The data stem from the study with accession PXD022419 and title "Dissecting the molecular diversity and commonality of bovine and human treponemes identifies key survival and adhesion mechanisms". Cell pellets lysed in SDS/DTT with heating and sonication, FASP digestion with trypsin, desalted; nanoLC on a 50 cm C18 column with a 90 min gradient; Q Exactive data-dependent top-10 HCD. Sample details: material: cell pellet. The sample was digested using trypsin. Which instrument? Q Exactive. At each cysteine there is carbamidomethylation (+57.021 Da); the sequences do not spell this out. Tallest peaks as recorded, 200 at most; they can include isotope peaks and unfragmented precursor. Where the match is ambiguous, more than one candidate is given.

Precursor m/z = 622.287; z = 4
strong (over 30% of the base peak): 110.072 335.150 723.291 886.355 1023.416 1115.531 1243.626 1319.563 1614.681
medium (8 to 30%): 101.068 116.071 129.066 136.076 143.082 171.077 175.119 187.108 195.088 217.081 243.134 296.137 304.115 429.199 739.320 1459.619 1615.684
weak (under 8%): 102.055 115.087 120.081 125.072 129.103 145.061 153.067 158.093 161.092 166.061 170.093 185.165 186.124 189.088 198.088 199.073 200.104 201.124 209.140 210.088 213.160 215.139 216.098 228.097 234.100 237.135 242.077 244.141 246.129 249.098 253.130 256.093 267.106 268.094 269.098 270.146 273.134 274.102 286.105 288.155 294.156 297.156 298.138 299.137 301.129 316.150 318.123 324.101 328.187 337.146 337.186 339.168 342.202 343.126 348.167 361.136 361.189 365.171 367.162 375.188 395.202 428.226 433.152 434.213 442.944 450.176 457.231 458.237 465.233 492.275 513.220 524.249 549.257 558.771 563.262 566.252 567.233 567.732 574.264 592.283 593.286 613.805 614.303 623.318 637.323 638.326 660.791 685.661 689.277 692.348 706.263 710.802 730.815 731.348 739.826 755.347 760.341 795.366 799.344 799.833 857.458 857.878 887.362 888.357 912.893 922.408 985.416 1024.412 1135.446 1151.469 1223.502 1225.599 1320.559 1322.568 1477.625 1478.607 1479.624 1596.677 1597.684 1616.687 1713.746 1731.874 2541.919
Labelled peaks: y1 +R at 175.12, y2 +C at 335.15, y3 +D at 450.18, y4 +I at 563.26, y5 +C at 723.29, y6 +Y at 886.36, y7 +H at 1023.42, y8 +Q at 1151.47, y10 +PA at 1319.56, y11^2 +T at 710.80, y12 +G at 1477.63, y12^2 at 739.32, y13 +H at 1614.68, y14 +V at 1713.75, y17^3 +VIE at 685.66, b2 +AG at 129.07, b3 +S at 216.10, y1-NH3 at 158.09, y2-NH3 at 318.12, y3-NH3 at 433.15, y3-NH3^2 at 217.08, y5-NH3 at 706.26, y8-H2O^2 at 567.23, y8-NH3^2 at 567.73, y12-H2O at 1459.62, y13-H2O at 1596.68, y13-NH3^2 at 799.34, y15-H2O^2 at 912.89, b3-H2O at 198.09, b4-H2O at 299.14, int. GS at 145.06, int. ST-CO at 161.09, int. ST-H2O at 171.08, int. VI-CO at 185.17, int. ST at 189.09, int. HG at 195.09, int. AQ at 200.10, int. VH-CO at 209.14, int. VI at 213.16, int. IE-CO at 215.14, int. VH at 237.14, int. IE at 243.13, int. TPA at 270.15, int. HY-CO at 273.13, int. STD-H2O at 286.11, int. VHG at 294.16, int. HGT at 296.14, int. PAQ at 297.16, int. TDV-H2O at 298.14, int. HY at 301.13, int. STD at 304.12, int. TDV at 316.15, int. YC at 324.10, int. DVI at 328.19, int. VIE at 342.20, int. GSTD at 361.14, int. VHGT at 395.20, int. PAQH at 434.21, int. DVIE at 457.23, imm E at 102.06, imm H at 110.07, imm Y at 136.08, int. DVIE+i at 458.24, y12^2+i at 739.83, y6+i at 887.36, y7+i at 1024.41, y10+i at 1320.56, y13-H2O+i at 1597.68, y13+i at 1615.68, y13+2i at 1616.69
Interpretation: AGSTDVIEVHGTPAQHYCIDCR (confident)
Chemical formula: C103H160N32O36S2 | Explained intensity: 66% | Backbone bonds with an ion: 16 of 21 | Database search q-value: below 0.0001 | Measured neutral mass: 2485.119 Da | Order not shown by the fragments: A1-G2, T4-D5, V6-E8, P13-A14